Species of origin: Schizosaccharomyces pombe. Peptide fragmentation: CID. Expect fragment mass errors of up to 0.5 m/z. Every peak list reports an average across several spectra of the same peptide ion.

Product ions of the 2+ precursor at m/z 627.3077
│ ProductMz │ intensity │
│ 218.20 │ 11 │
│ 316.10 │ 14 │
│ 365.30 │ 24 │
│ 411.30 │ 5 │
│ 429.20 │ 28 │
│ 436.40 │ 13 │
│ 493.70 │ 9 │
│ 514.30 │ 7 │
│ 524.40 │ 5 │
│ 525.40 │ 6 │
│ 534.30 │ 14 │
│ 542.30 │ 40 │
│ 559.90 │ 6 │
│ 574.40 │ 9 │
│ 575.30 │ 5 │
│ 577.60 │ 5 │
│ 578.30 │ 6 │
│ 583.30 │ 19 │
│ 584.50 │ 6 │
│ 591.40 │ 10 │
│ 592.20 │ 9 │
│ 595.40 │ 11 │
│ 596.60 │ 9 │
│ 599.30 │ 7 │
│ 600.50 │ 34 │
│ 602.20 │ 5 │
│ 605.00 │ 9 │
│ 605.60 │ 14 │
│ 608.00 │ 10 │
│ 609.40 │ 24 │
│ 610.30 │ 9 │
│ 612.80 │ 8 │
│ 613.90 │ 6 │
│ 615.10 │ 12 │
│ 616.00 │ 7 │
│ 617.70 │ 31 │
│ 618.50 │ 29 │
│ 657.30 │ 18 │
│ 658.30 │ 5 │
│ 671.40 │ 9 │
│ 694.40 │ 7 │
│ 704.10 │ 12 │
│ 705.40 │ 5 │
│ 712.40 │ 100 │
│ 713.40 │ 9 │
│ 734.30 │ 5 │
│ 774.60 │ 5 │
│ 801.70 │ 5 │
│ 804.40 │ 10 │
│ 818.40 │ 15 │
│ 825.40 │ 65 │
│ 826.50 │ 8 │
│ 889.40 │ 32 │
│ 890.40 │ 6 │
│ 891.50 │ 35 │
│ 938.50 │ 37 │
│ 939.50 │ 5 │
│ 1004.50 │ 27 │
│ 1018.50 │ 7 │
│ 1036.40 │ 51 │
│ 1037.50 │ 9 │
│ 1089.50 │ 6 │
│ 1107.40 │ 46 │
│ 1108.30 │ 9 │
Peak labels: y2 at 218.20, b3 at 316.10, y3 at 365.30, b4-H2O at 411.30, b4 at 429.20, y4 at 436.40, a5 at 514.30, b5-H2O at 524.40, y9++ at 534.30, b5 at 542.30, y5 at 583.30, b6 at 671.40, y6-H2O at 694.40, y6 at 712.40, y6 M+1 at 713.40, b7 at 818.40, y7 at 825.40, y7 M+1 at 826.50, b8 at 889.40, b8 M+1 at 890.40, y8 at 938.50, y8 M+1 at 939.50, b9-H2O at 1018.50, b9 at 1036.40, b9 M+1 at 1037.50, b10-H2O at 1089.50, b10 at 1107.40, b10 M+1 at 1108.30
Assignment: DAELIEM(ox)AFAK
Match confidence: 0.99
Modifications: oxidation on M7
Chemical formula: C55H88N12O19S
Calculated mass: 1252.6009 Da
Bond coverage: 9 of 10
Taxon: Schizosaccharomyces pombe
Residues the ladder does not order: D1-A2